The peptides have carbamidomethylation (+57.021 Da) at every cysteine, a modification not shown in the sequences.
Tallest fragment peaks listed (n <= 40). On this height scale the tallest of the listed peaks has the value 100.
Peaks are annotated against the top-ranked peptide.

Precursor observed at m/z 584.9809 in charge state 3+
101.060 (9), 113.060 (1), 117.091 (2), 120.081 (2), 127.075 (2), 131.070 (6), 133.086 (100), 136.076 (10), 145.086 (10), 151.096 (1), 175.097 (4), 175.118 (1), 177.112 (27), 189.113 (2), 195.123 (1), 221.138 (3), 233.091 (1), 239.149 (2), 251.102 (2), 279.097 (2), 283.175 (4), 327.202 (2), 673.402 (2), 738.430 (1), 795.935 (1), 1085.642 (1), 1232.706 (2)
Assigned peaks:
175.118 y(1)
1085.642 y(9)
1232.706 y(10)
673.402 y(11)^2+
279.097 b(2)
251.102 a(2)
120.081 Imm-F
136.076 Imm-Y
Assignment: YDELFTLVQAELRR (0.90)
Elemental formula: C79H125N21O24 | Calculated mass: 1751.9206 Da | Mass error: +0.1 ppm | Share of listed intensity explained: 11% | Observed mass: 1751.921 Da | Order taken from the database: Y1-D2, T6-R13

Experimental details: The digesting enzyme was trypsin. Spectra from Orbitrap Fusion. Note that fragments of known charge are reported as if singly charged.